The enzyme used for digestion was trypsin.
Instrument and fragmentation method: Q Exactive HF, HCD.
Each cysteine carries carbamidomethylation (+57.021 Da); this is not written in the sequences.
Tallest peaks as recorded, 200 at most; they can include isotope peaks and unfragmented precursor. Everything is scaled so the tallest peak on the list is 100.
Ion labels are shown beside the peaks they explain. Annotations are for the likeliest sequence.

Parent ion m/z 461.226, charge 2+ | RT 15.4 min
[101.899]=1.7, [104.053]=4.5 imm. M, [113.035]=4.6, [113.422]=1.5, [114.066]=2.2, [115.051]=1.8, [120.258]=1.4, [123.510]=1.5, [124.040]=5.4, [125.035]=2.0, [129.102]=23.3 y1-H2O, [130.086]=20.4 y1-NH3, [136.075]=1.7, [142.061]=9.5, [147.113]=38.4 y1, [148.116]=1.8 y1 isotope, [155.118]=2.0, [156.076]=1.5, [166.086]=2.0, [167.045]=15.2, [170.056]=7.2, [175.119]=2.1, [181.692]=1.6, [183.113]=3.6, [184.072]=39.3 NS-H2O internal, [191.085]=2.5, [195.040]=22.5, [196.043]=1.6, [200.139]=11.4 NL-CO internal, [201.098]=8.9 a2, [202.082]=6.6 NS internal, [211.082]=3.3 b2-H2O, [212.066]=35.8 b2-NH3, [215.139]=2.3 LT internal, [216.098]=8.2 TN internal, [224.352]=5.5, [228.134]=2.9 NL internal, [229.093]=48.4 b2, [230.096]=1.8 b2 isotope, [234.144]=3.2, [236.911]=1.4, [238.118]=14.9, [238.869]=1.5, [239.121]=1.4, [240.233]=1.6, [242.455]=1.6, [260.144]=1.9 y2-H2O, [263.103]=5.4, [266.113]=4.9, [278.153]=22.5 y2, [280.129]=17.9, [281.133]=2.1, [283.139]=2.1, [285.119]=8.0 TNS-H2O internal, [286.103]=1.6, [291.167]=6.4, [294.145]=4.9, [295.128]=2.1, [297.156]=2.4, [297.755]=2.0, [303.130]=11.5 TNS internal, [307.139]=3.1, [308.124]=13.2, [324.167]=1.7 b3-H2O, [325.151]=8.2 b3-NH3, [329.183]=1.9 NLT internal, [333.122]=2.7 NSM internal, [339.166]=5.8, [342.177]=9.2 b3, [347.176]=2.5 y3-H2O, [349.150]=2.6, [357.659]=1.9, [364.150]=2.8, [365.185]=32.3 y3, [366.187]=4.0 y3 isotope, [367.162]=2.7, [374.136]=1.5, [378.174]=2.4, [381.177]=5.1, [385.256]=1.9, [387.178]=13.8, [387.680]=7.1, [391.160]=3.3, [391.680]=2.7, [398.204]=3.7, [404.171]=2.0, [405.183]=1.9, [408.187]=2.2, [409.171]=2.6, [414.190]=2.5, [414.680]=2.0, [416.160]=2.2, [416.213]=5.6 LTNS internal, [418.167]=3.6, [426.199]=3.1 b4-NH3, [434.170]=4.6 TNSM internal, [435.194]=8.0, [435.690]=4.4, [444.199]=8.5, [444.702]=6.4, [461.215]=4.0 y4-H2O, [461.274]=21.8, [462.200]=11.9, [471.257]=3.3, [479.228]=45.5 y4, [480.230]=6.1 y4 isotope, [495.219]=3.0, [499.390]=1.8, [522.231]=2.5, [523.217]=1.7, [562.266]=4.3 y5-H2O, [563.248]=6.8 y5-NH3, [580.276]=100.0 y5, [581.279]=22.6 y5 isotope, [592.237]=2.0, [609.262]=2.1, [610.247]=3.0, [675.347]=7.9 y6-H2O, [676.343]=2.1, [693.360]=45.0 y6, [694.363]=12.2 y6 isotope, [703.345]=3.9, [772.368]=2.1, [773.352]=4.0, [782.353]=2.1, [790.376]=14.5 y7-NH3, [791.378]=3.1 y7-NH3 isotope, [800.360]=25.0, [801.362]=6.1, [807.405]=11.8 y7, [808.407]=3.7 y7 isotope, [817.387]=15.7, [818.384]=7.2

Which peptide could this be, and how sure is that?
NNLTNSMK (near certain)

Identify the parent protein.
Dihydrolipoyl dehydrogenase 1, chloroplastic (LPD1, A8MS68, Arabidopsis thaliana), residues 181 to 188; the same sequence is also encoded elsewhere (other genes: 6).

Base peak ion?
The ion at m/z 580.276 is y5, corresponding to the last 5 residues (TNSMK), charge 1+.

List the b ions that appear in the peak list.
b2 and b3.